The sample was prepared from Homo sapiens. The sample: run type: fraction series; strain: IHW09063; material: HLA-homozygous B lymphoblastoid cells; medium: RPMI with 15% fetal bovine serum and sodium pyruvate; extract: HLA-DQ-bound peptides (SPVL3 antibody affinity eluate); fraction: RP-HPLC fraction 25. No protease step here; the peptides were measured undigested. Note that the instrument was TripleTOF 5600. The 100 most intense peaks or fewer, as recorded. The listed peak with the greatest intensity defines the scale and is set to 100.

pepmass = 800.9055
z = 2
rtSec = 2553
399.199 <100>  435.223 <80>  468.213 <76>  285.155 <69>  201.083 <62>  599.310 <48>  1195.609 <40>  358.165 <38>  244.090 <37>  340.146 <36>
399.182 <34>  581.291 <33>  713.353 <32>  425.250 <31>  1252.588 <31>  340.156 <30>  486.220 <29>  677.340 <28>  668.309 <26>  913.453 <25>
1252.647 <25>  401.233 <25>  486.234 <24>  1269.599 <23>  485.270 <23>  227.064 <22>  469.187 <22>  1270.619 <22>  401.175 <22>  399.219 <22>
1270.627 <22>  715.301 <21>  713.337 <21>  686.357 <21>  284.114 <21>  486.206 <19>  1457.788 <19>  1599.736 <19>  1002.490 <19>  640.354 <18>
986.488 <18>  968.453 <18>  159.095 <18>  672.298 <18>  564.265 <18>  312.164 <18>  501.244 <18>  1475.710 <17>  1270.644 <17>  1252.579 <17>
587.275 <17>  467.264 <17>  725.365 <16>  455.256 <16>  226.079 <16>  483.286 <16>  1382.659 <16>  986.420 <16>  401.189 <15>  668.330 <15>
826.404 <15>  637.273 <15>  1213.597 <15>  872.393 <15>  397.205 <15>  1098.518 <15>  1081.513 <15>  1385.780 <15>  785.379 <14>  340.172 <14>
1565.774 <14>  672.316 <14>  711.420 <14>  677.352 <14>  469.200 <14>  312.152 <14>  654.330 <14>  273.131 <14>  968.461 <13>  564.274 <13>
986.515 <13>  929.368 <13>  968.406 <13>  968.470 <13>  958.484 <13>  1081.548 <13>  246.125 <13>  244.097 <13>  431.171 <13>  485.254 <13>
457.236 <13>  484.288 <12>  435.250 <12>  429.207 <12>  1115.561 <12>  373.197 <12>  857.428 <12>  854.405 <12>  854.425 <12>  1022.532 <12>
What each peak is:
1002.490 → y9
1115.561 → y10 +L
244.090 → b2 +QD
486.220 → b4 +LE
599.310 → b5 +L
686.357 → b6 +S
872.393 → b7 +W
986.488 → b8 +N
1213.597 → b10 +LN
1270.619 → b11 +G
201.083 → y2-NH3
485.254 → y5-NH3
1098.518 → y10-NH3
226.079 → b2-H2O
227.064 → b2-NH3
340.146 → b3-NH3
468.213 → b4-H2O
469.187 → b4-NH3
581.291 → b5-H2O
668.330 → b6-H2O
854.405 → b7-H2O
968.453 → b8-H2O
1081.548 → b9-H2O
1195.609 → b10-H2O
1252.588 → b11-H2O
285.155 → int LNG
340.156 → int DLE-H2O
358.165 → int DLE
399.199 → int NLNG
501.244 → int LSWN
159.095 → imm W
Sequences that fit: {"QDLELSWNLNGLQA": "99%"}
PTMs: none
Chemical formula: C70H109N19O24
Explained intensity: 43%
Bonds covered: 8 of 13
Protein: Low affinity immunoglobulin epsilon Fc receptor (FCER2, P06734)
Measured neutral mass: 1599.796 Da